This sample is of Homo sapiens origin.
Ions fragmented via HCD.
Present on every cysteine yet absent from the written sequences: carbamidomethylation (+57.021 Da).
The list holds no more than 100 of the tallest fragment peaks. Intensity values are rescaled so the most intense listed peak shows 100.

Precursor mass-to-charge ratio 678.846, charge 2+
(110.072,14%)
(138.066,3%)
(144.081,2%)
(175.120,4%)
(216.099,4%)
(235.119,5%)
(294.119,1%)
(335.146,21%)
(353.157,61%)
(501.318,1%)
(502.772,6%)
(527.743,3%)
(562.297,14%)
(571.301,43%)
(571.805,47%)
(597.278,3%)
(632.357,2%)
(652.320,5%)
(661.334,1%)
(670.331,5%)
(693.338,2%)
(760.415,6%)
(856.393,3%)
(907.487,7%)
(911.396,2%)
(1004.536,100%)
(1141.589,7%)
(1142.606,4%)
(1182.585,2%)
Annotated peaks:
ion	m/z
y1+	175.120
y4+	501.318
y5+	632.357
y7+	760.415
y8+	907.487
y9+	1004.536
y9++	502.772
y10+	1141.589
y10++	571.301
b2+	216.099
b3+	353.157
b5+	597.278
b11+	1182.585
b3-H2O+	335.146
prec-NH3++	670.331
int(HP)	235.119
Imm-H	110.072
y10++ 13C	571.805
Putative peptide: SQHPFGAMNIVR - confident
Modifications: none | Formula: C59H93N19O16S | Calculated monoisotopic mass: 1355.6768 Da | Share of listed intensity explained: 90% | Bond coverage: 7 of 11 | Observed mass: 1355.677 Da